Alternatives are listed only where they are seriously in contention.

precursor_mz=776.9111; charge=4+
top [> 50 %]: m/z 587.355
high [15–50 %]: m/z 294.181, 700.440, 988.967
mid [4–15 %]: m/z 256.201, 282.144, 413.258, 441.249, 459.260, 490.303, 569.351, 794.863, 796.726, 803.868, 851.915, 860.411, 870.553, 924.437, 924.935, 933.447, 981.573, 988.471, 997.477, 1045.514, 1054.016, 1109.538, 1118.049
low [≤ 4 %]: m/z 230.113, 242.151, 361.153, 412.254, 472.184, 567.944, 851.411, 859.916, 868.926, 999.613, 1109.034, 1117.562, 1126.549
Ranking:
1. QTMQVDEHARPQTTLEQLQK(+42.01)LPPVFK (good)
PTMs: acetylation on K20
Calculated mass: 3103.6125 Da
Matched intensity: 82%
Bond coverage: 11 of 25
Organism: Homo sapiens
Precursor neutral mass: 3103.615 Da
Assigned peaks: b2 (230.11) | int. QL (242.15) | y2 (294.18) | b3 (361.15) | int. LQK(+42.01) (412.25) | int. PPVF (441.25) | b4-NH3 (472.18) | y4 (490.30) | y5 (587.36) | y6 (700.44) | b14-NH3^2 (803.87) | b15-H2O^2 (859.92) | b15-NH3^2 (860.41) | b15^2 (868.93) | y7 (870.55) | b16-H2O^2 (924.44) | b16-NH3^2 (924.94) | b16^2 (933.45) | y8-NH3 (981.57) | b17-H2O^2 (988.47) | b17-NH3^2 (988.97) | b17^2 (997.48) | b18-NH3^2 (1045.51) | b18^2 (1054.02) | b19-H2O^2 (1109.03) | b19-NH3^2 (1109.54) | b19^2 (1118.05)

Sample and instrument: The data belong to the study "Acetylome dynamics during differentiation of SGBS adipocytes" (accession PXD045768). The specimen is from Homo sapiens. Recorded for this sample: strain: SGBS; material: differentiating adipocytes (cells); treatment: adipogenic differentiation; extract: acetyl-lysine immunoaffinity enriched peptides. Digest: trypsin. Acquisition instrument: Q Exactive HF.